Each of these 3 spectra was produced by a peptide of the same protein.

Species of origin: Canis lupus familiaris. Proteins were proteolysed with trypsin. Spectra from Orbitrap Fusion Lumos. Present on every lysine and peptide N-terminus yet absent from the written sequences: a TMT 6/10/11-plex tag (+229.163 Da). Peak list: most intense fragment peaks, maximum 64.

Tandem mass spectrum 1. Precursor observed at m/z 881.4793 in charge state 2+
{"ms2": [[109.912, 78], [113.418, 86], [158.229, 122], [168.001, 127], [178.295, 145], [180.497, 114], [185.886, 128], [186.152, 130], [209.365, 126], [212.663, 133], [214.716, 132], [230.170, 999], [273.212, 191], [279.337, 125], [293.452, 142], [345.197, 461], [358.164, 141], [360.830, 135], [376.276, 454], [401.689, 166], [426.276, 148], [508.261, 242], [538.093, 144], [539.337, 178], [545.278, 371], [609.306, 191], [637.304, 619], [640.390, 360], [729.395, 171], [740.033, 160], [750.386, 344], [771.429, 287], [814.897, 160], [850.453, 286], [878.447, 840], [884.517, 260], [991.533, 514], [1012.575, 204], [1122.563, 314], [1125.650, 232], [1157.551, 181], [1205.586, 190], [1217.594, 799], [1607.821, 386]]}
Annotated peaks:
tag ion: 230.170
b1: 345.197
y1: 376.276
b2: 508.261
y2: 539.337
a3: 609.306
b3: 637.304
y3: 640.390
b4: 750.386
y4: 771.429
a5: 850.453
b5: 878.447
y5: 884.517
b6: 991.533
y6: 1012.575
b7: 1122.563
y7: 1125.650
Best hit: DYELQLMTYK
Reliability: very strong
Could also be: none close

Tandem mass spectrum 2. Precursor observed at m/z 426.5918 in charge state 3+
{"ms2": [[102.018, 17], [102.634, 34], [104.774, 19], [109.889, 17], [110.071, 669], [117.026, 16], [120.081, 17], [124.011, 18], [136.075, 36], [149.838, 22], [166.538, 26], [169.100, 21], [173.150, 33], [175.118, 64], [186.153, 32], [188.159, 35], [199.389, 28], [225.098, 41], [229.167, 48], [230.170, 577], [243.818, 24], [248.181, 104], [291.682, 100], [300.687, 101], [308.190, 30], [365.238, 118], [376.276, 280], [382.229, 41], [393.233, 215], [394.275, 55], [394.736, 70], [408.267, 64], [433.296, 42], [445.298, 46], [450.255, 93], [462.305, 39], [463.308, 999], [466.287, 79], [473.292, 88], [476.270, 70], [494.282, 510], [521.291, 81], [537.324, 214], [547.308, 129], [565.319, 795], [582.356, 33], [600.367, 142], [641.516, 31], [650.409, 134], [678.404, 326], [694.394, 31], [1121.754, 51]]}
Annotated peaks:
immonium H: 110.071
immonium Y: 136.075
internal HS: 225.098
tag ion: 230.170
y3-H2O(2+): 291.682
y3(2+): 300.687
a1: 365.238
y1: 376.276
b1: 393.233
y2-H2O: 445.298
y2: 463.308
a2: 466.287
b2-H2O: 476.270
b2: 494.282
a3: 537.324
b3-H2O: 547.308
b3: 565.319
y3-H2O: 582.356
y3: 600.367
a4: 650.409
b4: 678.404
Best hit: YTALHSK
Reliability: very strong
Could also be: none close

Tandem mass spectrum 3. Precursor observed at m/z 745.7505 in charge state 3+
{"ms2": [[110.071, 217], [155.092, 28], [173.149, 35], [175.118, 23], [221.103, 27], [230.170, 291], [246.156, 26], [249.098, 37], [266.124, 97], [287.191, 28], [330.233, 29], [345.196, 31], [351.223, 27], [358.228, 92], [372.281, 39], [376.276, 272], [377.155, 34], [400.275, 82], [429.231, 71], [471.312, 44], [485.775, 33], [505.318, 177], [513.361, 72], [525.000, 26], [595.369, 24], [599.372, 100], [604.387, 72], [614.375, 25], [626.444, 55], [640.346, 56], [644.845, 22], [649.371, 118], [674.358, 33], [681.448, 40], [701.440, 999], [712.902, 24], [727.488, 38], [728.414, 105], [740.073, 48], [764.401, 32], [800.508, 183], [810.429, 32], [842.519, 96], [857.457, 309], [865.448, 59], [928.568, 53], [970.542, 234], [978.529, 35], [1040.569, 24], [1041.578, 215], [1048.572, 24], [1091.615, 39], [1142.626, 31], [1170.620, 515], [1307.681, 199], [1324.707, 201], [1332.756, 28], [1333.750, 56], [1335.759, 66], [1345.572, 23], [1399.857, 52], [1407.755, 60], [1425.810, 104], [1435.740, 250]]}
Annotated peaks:
immonium H: 110.071
tag ion: 230.170
internal HQ: 266.124
a1: 330.233
y4(2+): 351.223
b1: 358.228
y1: 376.276
b2: 471.312
y2: 505.318
b3: 599.372
y3: 604.387
y4: 701.440
b4: 728.414
precursor-NH3(3+): 740.073
y5: 800.508
y12-NH3(2+): 810.429
b5: 857.457
y6: 928.568
b6: 970.542
b7: 1041.578
a8: 1142.626
b8: 1170.620
b9: 1307.681
b10: 1435.740
Best hit: QLQEELAEHQVPVEK
Reliability: very strong
Could also be: none close

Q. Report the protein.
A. Actin cross-linking family 7 (MACF1, A0A8C0TGK1).